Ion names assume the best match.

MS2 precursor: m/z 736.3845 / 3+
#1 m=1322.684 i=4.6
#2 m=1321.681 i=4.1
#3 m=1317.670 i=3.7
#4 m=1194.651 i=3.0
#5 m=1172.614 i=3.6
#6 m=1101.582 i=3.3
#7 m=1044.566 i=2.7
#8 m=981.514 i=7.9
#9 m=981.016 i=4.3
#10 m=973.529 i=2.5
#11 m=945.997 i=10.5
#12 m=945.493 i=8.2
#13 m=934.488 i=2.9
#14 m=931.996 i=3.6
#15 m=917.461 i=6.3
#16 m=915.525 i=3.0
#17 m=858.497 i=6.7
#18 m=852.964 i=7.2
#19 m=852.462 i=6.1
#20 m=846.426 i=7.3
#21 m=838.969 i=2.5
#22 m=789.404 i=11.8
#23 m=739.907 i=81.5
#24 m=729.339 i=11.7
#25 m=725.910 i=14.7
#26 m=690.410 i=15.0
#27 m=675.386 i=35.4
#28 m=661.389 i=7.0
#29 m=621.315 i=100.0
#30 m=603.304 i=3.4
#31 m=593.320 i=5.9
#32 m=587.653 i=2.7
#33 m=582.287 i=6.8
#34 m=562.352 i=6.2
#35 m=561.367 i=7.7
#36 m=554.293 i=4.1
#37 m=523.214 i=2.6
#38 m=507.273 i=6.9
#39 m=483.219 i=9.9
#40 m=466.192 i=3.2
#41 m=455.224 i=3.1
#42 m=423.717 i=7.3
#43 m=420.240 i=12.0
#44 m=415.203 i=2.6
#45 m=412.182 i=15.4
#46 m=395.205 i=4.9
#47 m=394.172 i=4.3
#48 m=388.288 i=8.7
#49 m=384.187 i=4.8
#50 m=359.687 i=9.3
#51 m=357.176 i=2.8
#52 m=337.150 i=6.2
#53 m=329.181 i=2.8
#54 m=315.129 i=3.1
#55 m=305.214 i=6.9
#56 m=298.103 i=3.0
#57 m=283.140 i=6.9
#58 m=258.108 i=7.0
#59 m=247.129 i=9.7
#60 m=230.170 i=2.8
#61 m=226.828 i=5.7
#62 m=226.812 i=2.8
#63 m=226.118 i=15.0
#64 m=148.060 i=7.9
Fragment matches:
ion	m/z
y1	148.06
y2	247.13
y7	729.34
b1	420.24
b2	507.27
b3	621.32
b5	789.40
b6	846.43
b7	917.46
b8^2	675.39
b9^2	739.91
b11^2	852.46
b13^2	945.49
b14^2	981.02
b3-H2O	603.30
a3	593.32
internal-PQ	226.12
internal-GEA	258.11
internal-NPA	283.14
internal-QGE	315.13
internal-GEAV	357.18
internal-EPQG	412.18
internal-PQGEA	483.22
internal-GAK[TMTpro]	561.37
internal-K[TMTpro]E	562.35
internal-PQGEAV	582.29
internal-GAK[TMTpro]E	690.41
internal-PAGAK[TMTpro]E	858.50
intact tag	305.21
b11^2 isotope	852.96
b13^2 isotope	946.00
b14^2 isotope	981.51
Possible identities: {"[TMTpro]-DSNPAGAK[TMTpro]EPQGEAVE": "near certain"}
Molecular formula: C81[13C]14H153N21[15N]4O34
Theoretical neutral mass: 2206.1363 Da
Bonds covered: 12 of 15
From protein: Cytochrome-c oxidase fixP chain (fixP, Q6MK03)
Residues: 170-185
Protein's organism: Bdellovibrio bacteriovorus
Measured neutral mass: 2206.132 Da
Stretches of unproven order: P4-A5, P10-Q11, G12-E13

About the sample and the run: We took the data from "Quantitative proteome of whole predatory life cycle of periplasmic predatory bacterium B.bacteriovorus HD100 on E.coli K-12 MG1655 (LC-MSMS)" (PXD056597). In terms of species, the sample is from Bdellovibrio bacteriovorus HD100. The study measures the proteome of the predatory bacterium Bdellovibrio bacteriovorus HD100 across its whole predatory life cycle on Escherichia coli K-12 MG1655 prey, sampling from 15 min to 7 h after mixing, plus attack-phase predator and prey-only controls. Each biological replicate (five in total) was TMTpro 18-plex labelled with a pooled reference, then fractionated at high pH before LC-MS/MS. The sample: strain: HD100 and K-12 MG1655; material: cell pellet; genotype: wild type; medium: Ca/HEPES buffer. The protease used was trypsin. The measurements were made on Orbitrap Fusion Lumos.